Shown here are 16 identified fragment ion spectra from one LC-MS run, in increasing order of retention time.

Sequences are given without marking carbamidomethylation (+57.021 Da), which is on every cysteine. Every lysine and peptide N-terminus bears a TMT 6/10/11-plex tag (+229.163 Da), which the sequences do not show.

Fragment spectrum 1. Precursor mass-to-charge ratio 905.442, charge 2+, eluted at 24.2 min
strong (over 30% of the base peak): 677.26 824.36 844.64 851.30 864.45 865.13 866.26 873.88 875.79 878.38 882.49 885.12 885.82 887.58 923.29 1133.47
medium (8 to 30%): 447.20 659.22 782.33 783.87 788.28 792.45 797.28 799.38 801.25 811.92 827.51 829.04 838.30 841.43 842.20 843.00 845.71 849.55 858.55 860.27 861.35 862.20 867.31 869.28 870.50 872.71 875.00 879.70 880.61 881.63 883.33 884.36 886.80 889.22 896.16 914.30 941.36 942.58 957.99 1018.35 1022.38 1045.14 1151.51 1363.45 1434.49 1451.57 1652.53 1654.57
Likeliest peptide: EGGGEETEDTEAK - 99%
Modified residues: only the fixed ones
Elemental formula: C68[13C]8H122N16[15N]2O32
Bonds covered: 8 of 12
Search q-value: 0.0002
Explained peaks: 447.20 (y2), 659.22 (b5), 677.26 (y4), 788.28 (b6), 792.45 (y5), 889.22 (b7), 1018.35 (b8), 1022.38 (y7), 1133.47 (b9), 1151.51 (y8), 1363.45 (b11), 1434.49 (b12), 1451.57 (y12)

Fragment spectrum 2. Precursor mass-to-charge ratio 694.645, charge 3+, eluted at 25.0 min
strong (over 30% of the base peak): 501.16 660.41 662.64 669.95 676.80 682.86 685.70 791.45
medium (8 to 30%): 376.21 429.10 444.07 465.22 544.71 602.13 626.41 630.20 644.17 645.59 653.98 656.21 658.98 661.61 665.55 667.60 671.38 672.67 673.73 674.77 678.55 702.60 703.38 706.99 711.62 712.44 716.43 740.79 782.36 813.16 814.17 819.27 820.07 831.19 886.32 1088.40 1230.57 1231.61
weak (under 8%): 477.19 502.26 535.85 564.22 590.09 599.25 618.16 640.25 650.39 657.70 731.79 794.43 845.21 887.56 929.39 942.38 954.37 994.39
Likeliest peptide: QNSTPESDYDNTPNDR - 90%
Modified residues: only the fixed ones
Elemental formula: C81[13C]4H129N24[15N]O36
Bonds covered: 8 of 15
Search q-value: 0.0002
Explained peaks: 501.16 (y4), 502.26 (y4 isotope), 535.85 (b8-H2O²⁺), 544.71 (b8²⁺), 602.13 (y5), 626.41 (b9²⁺), 660.41 (b4), 661.61 (b4 isotope), 711.62 (y12²⁺), 716.43 (y6), 731.79 (b11-H2O²⁺), 740.79 (b11²⁺), 782.36 (b12-H2O²⁺), 791.45 (b12²⁺), 814.17 (y7-NH3), 831.19 (y7), 886.32 (b6), 954.37 (b15²⁺), 994.39 (y8), 1088.40 (b8)

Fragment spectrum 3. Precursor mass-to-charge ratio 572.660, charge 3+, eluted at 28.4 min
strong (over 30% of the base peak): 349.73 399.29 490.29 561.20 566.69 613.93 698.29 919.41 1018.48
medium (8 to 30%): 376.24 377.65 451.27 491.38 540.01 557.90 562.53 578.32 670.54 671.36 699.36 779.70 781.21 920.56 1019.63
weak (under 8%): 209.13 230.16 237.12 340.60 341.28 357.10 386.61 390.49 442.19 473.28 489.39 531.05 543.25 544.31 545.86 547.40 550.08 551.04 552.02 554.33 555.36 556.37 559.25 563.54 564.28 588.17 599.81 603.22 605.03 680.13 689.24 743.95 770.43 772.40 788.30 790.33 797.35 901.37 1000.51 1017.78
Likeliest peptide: TLSGTTEVHANK - 99%
Modified residues: only the fixed ones
Elemental formula: C68[13C]8H128N18[15N]2O24
Bonds covered: 7 of 11
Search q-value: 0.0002
Explained peaks: 349.73 (y4²⁺), 376.24 (y1), 399.29 (y5²⁺), 451.27 (b7-H2O²⁺), 490.29 (y2), 491.38 (y2 isotope), 543.25 (y3-H2O), 561.20 (y3), 566.69 (precursor-H2O³⁺), 578.32 (b9²⁺), 613.93 (b10²⁺), 670.54 (b11²⁺), 689.24 (b5), 698.29 (y4), 699.36 (y4 isotope), 772.40 (b6-H2O), 790.33 (b6), 797.35 (y5), 901.37 (b7-H2O), 919.41 (b7), 920.56 (b7 isotope), 1000.51 (b8-H2O), 1018.48 (b8), 1019.63 (b8 isotope)

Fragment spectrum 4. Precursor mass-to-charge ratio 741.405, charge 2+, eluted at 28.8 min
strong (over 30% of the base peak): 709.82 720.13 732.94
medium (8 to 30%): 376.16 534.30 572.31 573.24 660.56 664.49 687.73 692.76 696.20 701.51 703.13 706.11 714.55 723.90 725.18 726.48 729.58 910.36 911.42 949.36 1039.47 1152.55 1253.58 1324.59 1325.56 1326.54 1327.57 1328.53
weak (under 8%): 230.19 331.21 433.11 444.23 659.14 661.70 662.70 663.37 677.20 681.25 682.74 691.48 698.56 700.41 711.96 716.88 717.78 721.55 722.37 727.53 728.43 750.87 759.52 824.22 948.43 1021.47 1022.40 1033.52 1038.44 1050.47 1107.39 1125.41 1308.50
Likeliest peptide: TLQSCETGK - 90%
Modified residues: only the fixed ones
Elemental formula: C56[13C]8H110N14[15N]2O21S
Bonds covered: 7 of 8
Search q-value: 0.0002
Explained peaks: 331.21 (b1), 376.16 (y1), 433.11 (y2), 444.23 (b2), 534.30 (y3), 572.31 (b3), 663.37 (y4), 910.36 (y6), 948.43 (b6), 1038.44 (y7)

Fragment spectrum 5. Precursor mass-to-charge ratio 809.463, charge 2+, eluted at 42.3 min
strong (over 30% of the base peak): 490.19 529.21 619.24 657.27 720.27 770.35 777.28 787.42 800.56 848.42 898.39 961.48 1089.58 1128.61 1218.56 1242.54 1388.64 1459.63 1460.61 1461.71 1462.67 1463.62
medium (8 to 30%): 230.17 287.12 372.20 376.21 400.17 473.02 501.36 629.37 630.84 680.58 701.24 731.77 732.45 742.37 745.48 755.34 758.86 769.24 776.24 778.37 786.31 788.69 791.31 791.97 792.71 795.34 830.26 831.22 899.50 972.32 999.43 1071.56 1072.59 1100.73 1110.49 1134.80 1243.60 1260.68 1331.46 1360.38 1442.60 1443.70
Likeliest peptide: GLEQLQTENK - 99%
Modified residues: only the fixed ones
Elemental formula: C64[13C]8H122N16[15N]2O23
Bonds covered: 9 of 9
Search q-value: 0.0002
Explained peaks: 287.12 (b1), 372.20 (a2), 376.21 (y1), 400.17 (b2), 490.19 (y2), 501.36 (a3), 529.21 (b3), 619.24 (y3), 629.37 (a4), 657.27 (b4), 720.27 (y4), 742.37 (a5), 770.35 (b5), 800.56 (precursor-H2O²⁺), 848.42 (y5), 898.39 (b6), 899.50 (b6 isotope), 961.48 (y6), 999.43 (b7), 1071.56 (y7-H2O), 1089.58 (y7), 1110.49 (b8-H2O), 1128.61 (b8), 1218.56 (y8), 1242.54 (b9), 1243.60 (b9 isotope)

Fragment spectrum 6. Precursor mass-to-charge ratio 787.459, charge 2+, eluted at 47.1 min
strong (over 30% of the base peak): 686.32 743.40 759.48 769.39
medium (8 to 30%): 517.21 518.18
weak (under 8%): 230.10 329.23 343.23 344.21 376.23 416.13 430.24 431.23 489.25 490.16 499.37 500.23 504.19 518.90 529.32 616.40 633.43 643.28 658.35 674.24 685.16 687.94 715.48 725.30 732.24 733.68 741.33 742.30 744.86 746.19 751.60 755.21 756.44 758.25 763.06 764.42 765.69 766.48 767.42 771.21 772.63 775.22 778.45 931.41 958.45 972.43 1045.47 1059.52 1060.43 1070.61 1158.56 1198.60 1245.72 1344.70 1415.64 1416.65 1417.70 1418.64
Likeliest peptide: VSLSPEVEQK - 90%
Modified residues: only the fixed ones
Elemental formula: C64[13C]8H122N14[15N]2O22
Bonds covered: 5 of 9
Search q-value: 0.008
Explained peaks: 376.23 (y1), 529.32 (b3), 715.48 (y4-NH3), 778.45 (precursor-H2O²⁺), 958.45 (y6), 1045.47 (y7), 1070.61 (b8), 1198.60 (b9), 1245.72 (y9)

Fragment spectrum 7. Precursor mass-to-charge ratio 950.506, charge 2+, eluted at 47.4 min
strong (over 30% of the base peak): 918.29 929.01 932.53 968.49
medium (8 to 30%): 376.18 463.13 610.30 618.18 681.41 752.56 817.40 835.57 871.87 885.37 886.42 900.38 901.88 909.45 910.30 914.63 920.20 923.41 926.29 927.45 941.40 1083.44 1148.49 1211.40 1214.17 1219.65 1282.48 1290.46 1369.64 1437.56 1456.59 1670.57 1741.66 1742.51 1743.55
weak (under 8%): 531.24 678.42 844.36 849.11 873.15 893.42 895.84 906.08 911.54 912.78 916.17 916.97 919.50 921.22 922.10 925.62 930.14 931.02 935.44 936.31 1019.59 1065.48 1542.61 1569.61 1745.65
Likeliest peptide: TLSSAQDSEAAFSK - 99%
Modified residues: only the fixed ones
Elemental formula: C76[13C]8H136N18[15N]2O29
Bonds covered: 13 of 13
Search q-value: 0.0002
Explained peaks: 376.18 (y1), 463.13 (y2), 531.24 (b3), 610.30 (y3), 618.18 (b4), 681.41 (y4), 752.56 (y5), 817.40 (b6), 932.53 (b7), 941.40 (precursor-H2O²⁺), 968.49 (y7), 1019.59 (b8), 1065.48 (y8-H2O), 1083.44 (y8), 1148.49 (b9), 1211.40 (y9), 1219.65 (b10), 1282.48 (y10), 1290.46 (b11), 1369.64 (y11), 1437.56 (b12), 1456.59 (y12), 1569.61 (y13)

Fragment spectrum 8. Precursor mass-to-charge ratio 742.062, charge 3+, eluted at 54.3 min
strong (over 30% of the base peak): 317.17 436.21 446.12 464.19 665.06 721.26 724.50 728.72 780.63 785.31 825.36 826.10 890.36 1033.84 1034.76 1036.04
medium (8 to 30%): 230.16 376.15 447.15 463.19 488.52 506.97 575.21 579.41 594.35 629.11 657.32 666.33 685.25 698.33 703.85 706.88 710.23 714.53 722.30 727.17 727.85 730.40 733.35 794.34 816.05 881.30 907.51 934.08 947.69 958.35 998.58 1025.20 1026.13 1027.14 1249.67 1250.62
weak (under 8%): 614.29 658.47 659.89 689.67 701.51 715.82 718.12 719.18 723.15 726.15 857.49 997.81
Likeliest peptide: TDEFPRPGSTLEAMSK - 99%
Modified residues: only the fixed ones
Elemental formula: C91[13C]8H160N22[15N]2O31S
Bonds covered: 11 of 15
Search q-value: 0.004
Explained peaks: 376.15 (y1), 446.12 (b2), 447.15 (b2 isotope), 463.19 (y2), 488.52 (b6²⁺), 575.21 (b3), 594.35 (y3), 665.06 (y4), 703.85 (y11²⁺), 706.88 (b11-H2O²⁺), 715.82 (b11²⁺), 780.63 (b12²⁺), 794.34 (y5), 816.05 (b13²⁺), 825.36 (y13²⁺), 890.36 (y14²⁺), 907.51 (y6), 947.69 (y15²⁺), 958.35 (b6-NH3), 1249.67 (y10), 1250.62 (y10 isotope)

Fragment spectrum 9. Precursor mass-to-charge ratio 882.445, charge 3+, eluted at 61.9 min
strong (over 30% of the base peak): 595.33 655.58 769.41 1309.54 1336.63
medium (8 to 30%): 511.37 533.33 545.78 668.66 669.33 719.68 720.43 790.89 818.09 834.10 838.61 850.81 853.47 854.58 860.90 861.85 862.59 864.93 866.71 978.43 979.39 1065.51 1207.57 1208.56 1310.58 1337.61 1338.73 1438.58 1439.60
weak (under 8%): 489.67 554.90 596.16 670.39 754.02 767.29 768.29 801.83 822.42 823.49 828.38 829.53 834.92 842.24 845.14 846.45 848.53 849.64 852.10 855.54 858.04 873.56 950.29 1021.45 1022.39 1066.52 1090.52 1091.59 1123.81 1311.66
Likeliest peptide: GTLASYQASVEPFSPNEDM[Oxidation]K - 90%
Modified residues: oxidation on M19
Elemental formula: C110[13C]8H183N25[15N]2O39S
Bonds covered: 9 of 19
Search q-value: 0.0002
Explained peaks: 489.67 (y6²⁺), 511.37 (b8²⁺), 533.33 (y7²⁺), 595.33 (b10-H2O²⁺), 655.58 (y9²⁺), 669.33 (b11²⁺), 719.68 (y10²⁺), 767.29 (y4), 769.41 (y11²⁺), 790.89 (b13²⁺), 822.42 (b6), 848.53 (y13²⁺), 978.43 (y6), 979.39 (y6 isotope), 1021.45 (b8), 1065.51 (y7), 1066.52 (y7 isotope), 1090.52 (b9-H2O), 1207.57 (b10), 1208.56 (b10 isotope), 1309.54 (y9), 1310.58 (y9 isotope), 1336.63 (b11), 1337.61 (b11 isotope), 1438.58 (y10), 1439.60 (y10 isotope)

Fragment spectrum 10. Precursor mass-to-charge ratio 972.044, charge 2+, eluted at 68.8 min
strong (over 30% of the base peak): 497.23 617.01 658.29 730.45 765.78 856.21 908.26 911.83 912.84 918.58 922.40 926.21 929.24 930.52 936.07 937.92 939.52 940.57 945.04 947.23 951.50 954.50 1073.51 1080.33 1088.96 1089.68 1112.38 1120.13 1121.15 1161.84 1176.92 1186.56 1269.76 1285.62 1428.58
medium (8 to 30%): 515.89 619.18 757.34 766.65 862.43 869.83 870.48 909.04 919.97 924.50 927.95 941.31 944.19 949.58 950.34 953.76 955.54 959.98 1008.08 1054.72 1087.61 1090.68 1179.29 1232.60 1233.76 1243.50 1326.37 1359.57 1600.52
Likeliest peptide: LAEDVVTFQTLPPQR - 90%
Modified residues: only the fixed ones
Elemental formula: C85[13C]4H144N21[15N]O26
Bonds covered: 6 of 14
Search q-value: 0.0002
Explained peaks: 497.23 (y4), 658.29 (b4), 757.34 (b5), 856.21 (b6), 1087.61 (y9), 1186.56 (y10), 1232.60 (b9), 1285.62 (y11), 1600.52 (y14)

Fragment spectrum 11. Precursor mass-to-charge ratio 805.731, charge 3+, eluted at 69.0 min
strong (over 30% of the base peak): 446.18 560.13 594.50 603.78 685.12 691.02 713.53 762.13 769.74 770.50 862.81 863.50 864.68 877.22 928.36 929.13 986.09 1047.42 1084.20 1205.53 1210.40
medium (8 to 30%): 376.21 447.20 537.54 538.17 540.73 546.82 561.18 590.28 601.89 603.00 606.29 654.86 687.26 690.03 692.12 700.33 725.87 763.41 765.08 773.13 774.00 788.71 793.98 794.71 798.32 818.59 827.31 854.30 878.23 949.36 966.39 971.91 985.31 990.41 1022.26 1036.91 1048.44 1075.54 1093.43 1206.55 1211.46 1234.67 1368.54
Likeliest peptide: ETFGVNNTIYGIDAMNPSSR - 90%
Modified residues: only the fixed ones
Elemental formula: C101[13C]4H164N27[15N]O35S
Bonds covered: 9 of 19
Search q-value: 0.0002
Explained peaks: 446.18 (y4), 447.20 (y4 isotope), 560.13 (y5), 561.18 (y5 isotope), 685.12 (b10²⁺), 691.02 (y6), 692.12 (y6 isotope), 713.53 (b11²⁺), 762.13 (y7), 763.41 (b5), 769.74 (y14²⁺ or b12²⁺), 827.31 (b13²⁺ or y15²⁺), 862.81 (b14²⁺), 877.22 (y8), 878.23 (y8 isotope), 928.36 (b15²⁺), 985.31 (b16²⁺), 990.41 (y9), 1047.42 (y10), 1048.44 (y10 isotope), 1205.53 (b9), 1206.55 (b9 isotope), 1210.40 (y11), 1211.46 (y11 isotope), 1368.54 (b10)

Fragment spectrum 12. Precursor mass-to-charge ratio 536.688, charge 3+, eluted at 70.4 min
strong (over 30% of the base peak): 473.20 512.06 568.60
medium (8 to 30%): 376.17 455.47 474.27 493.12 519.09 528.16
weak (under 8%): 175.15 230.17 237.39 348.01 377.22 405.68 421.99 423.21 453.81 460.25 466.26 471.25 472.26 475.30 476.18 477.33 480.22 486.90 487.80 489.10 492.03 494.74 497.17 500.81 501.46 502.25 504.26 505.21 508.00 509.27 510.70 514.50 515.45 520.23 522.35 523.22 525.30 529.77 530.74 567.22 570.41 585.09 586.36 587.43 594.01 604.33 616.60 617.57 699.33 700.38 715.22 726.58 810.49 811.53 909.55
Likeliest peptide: IVPEAAVIIPK - 90%
Modified residues: only the fixed ones
Elemental formula: C71[13C]8H136N14[15N]2O18
Bonds covered: 5 of 10
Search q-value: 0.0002
Explained peaks: 376.17 (y1), 377.22 (y1 isotope), 405.68 (b6²⁺), 455.47 (b7²⁺), 473.20 (y2), 474.27 (y2 isotope), 512.06 (b8²⁺), 530.74 (precursor-H2O³⁺), 568.60 (b9²⁺), 586.36 (y3), 587.43 (y3 isotope), 699.33 (y4), 700.38 (y4 isotope)

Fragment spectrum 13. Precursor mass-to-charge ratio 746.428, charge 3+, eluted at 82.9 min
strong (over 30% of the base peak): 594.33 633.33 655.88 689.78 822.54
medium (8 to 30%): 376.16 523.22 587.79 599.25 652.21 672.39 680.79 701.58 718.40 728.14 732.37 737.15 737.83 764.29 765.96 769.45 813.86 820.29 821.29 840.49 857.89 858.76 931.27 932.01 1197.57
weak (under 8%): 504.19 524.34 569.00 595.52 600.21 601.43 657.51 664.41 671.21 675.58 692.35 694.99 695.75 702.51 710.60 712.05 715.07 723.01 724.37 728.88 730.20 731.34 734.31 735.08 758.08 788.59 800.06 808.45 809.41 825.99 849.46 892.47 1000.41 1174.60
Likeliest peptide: EYGGLNVLVNNAGIAFK - 90%
Modified residues: only the fixed ones
Elemental formula: C97[13C]8H167N23[15N]2O28
Bonds covered: 6 of 16
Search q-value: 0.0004
Explained peaks: 376.16 (y1), 504.19 (b2-H2O), 523.22 (y2), 524.34 (y2 isotope), 587.79 (b9²⁺), 594.33 (y3), 595.52 (y3 isotope), 737.83 (b12²⁺), 764.29 (y5), 765.96 (b13²⁺), 822.54 (b14²⁺), 857.89 (b15²⁺), 1174.60 (b9)

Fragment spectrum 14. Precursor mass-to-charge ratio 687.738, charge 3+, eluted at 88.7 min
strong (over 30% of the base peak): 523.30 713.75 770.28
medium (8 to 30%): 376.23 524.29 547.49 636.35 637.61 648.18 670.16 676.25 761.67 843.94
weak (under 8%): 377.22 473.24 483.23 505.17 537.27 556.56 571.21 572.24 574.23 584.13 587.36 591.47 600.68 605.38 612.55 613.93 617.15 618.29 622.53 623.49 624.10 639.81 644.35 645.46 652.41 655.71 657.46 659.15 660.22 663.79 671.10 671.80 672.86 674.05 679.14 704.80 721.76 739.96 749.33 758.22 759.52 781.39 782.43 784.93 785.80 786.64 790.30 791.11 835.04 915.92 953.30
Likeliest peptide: LDLPIGDSASNLLFK - 90%
Modified residues: only the fixed ones
Elemental formula: C89[13C]8H159N19[15N]2O27
Bonds covered: 5 of 14
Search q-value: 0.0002
Explained peaks: 376.23 (y1), 377.22 (y1 isotope), 523.30 (y2), 524.29 (y2 isotope), 547.49 (b9-H2O²⁺), 571.21 (b3), 636.35 (y3), 713.75 (b12²⁺), 770.28 (b13²⁺), 781.39 (b5), 843.94 (b14²⁺)

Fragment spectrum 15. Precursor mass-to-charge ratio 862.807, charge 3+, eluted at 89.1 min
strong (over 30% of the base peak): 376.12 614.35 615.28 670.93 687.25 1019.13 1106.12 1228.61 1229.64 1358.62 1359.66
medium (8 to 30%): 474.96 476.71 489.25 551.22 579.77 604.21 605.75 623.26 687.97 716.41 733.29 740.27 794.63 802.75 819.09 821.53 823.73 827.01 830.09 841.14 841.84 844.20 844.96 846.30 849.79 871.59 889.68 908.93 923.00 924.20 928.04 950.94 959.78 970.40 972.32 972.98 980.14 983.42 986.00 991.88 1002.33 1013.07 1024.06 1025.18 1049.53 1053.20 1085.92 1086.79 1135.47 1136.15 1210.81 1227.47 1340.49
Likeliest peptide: EQSLPSVMGSIPEGVLEDIK - 99%
Modified residues: only the fixed ones
Elemental formula: C108[13C]8H194N24[15N]2O37S
Bonds covered: 11 of 19
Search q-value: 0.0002
Explained peaks: 376.12 (y1), 489.25 (y2), 604.21 (y3), 614.35 (b10-H2O²⁺), 615.28 (y9²⁺), 623.26 (b10²⁺), 670.93 (b11-H2O²⁺ or y10²⁺), 687.25 (b4), 733.29 (y4), 821.53 (b14²⁺), 846.30 (y5), 950.94 (y16²⁺), 970.40 (b7), 991.88 (b17²⁺), 1002.33 (y7), 1049.53 (b18²⁺), 1106.12 (b19²⁺), 1227.47 (b10-H2O), 1228.61 (y9), 1229.64 (y9 isotope), 1358.62 (b11), 1359.66 (b11 isotope)

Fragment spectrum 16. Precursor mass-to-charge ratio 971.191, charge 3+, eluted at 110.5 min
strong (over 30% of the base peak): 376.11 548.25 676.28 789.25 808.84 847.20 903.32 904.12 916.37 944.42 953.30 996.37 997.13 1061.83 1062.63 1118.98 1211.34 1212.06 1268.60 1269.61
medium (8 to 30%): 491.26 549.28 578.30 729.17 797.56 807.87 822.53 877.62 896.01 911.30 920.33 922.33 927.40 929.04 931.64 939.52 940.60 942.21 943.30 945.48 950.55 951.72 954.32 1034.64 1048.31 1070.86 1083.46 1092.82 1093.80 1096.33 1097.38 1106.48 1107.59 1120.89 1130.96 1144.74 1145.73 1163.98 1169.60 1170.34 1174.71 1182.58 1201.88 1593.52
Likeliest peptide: ALADEPQNSLPDIVIWMLQGDK - 99%
Modified residues: only the fixed ones
Elemental formula: C125[13C]8H213N29[15N]2O39S
Bonds covered: 12 of 21
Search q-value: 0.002
Explained peaks: 376.11 (y1), 491.26 (y2), 548.25 (y3), 549.28 (y3 isotope), 676.28 (y4), 729.17 (b5), 789.25 (y5), 797.56 (b13²⁺), 822.53 (y12²⁺), 847.20 (b14²⁺), 903.32 (b15²⁺), 920.33 (y6), 922.33 (y14²⁺), 996.37 (b16²⁺), 1034.64 (y16-H2O²⁺), 1061.83 (b17²⁺), 1106.48 (y7), 1118.98 (b18²⁺), 1182.58 (b19²⁺), 1211.34 (b20²⁺), 1268.60 (b10 or b21²⁺)

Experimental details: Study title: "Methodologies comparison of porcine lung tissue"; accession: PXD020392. Taxonomy: Sus scrofa domesticus. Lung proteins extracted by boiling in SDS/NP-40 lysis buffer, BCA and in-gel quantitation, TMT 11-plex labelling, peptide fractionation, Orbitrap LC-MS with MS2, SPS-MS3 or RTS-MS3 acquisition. Sample details: material: lung tissue; tmt mix: control and hydrogen sulfide inhalation lung samples; fraction: fraction 4. Digestion enzyme: trypsin. Precursors were fragmented using CID; instrument: Orbitrap Fusion Lumos. Fragments were measured at unit resolution, so match them within 0.5 m/z.